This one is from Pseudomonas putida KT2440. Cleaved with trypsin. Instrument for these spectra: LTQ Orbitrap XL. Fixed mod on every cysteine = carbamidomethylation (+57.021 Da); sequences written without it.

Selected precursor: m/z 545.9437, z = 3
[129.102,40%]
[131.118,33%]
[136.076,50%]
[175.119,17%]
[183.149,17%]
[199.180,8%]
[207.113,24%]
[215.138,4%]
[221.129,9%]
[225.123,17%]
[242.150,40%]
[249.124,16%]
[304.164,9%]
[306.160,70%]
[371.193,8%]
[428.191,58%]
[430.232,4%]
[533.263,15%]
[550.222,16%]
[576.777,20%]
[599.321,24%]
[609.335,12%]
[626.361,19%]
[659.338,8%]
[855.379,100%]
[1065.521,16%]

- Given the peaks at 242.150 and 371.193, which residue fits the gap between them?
  Measured gap 129.043 versus residue mass 129.043: a match to glutamate (E).

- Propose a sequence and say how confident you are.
  LQELSPLPAHEDMR, firm, 99%

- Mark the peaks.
  y1 175.12 | b2-NH3 225.12 | b2 242.15 | y2 306.16 | b3 371.19 | y7++ 428.19 | y9++ 533.26 | int. PAHED 550.22 | y10++ 576.78 | b11-H2O++ 599.32 | y7 855.38 | y9 1065.52

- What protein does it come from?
  Mannosyltransferase (PP_1780, Q88LZ6), residues 184 to 197.

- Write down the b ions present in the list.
  b2 and b3.

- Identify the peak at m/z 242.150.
  m/z 242.150 is labelled b2, which refers to the first 2 residues (LQ), charge 1+.